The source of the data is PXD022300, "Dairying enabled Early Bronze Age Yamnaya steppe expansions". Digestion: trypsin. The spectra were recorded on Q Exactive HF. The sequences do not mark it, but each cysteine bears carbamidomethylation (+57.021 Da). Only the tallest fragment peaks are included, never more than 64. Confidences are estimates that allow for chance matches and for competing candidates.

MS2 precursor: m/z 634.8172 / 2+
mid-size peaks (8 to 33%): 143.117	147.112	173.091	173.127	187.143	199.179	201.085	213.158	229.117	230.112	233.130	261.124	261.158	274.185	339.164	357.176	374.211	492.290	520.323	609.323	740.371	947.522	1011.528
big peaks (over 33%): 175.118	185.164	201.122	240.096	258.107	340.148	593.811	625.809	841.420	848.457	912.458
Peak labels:
y1	175.12
y2	274.19
y4	492.29
y6	740.37
y7	841.42
y8	912.46
y9	1011.53
b2	258.11
b3	357.18
y8-CH4SO	848.46
y9-CH4SO	947.52
b2-H2O	240.10
b3-H2O	339.16
b3-NH3	340.15
a2	230.11
precursor-H2O++	625.81
internal-AT	173.09
internal-EV-CO	201.12
internal-EV	229.12
Ranking:
1. QEVATTM[+15.9949]AFVR - 0.99
Precursor error: -2.5 ppm | Matched intensity: 70% | Precursor neutral mass: 1267.620 Da | Order not shown by the fragments: Q1-E2, T6-M7, A8-F9